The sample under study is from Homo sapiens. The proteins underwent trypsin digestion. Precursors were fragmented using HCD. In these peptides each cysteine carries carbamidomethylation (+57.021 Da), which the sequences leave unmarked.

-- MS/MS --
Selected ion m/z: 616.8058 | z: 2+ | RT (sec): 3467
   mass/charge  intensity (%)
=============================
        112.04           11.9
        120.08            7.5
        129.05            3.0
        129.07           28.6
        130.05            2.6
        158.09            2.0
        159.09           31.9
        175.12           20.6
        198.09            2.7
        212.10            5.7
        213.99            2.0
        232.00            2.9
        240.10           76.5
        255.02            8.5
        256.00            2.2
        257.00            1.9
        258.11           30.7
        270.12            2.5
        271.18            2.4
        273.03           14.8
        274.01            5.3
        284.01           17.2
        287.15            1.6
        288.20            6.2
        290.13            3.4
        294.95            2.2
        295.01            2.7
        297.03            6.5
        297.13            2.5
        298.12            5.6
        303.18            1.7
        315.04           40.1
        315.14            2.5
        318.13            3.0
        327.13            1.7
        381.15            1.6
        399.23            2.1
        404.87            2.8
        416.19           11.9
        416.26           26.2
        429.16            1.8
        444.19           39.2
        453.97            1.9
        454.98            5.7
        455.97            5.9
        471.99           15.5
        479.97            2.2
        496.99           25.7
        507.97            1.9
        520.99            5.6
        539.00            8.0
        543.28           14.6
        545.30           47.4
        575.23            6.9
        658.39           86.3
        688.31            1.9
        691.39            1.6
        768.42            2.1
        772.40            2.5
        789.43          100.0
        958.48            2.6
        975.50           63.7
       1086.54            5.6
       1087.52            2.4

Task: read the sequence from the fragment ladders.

Converting the precursor at m/z 616.8058 (2+) to neutral mass gives 1231.597 Da.

The y ladder begins at 19.018 (water plus a proton) and is read from the C-terminus:
y1 175.12: +156.10 = R
y2 288.20: +113.08 = L/I
y3 416.26: +128.06 = Q
y4 545.30: +129.04 = E
y5 658.39: +113.09 = L/I
y6 789.43: +131.04 = M
y7 975.50: +186.07 = W
Gap from the last y ion to MH+: 257.10 = a mass that would fit A + W, or E + Q

Stepping through the b ions from the N-terminus, beginning from a proton (1.007):
b1 130.05: +129.04 = a mass that would fit E
b2 258.11: +128.06 = Q
b3 444.19: +186.08 = W
b4 575.23: +131.04 = M
b5 688.31: +113.08 = L/I

Partial sequence: {129.04}QWMLEQLR. Mass does not tell L from I, so L stands for either.

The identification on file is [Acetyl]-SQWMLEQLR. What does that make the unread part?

129.04 Da is [Acetyl]-S, whose residues add up to 129.043.
Total: 1231.602 Da calculated, 1231.597 Da from the precursor.

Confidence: 99%
Labelled peaks:
175.12  y1
288.20  y2
416.26  y3
545.30  y4
658.39  y5
789.43  y6
975.50  y7
130.05  b1
258.11  b2
444.19  b3
575.23  b4
688.31  b5
158.09  y1-NH3
271.18  y2-NH3
399.23  y3-NH3
772.40  y6-NH3
958.48  y7-NH3
1086.54  y8-NH3
543.28  y8-H2O++
240.10  b2-H2O
416.19  a3
287.15  QW-CO internal
290.13  WM-CO internal
315.14  QW internal
318.13  WM internal
159.09  immonium W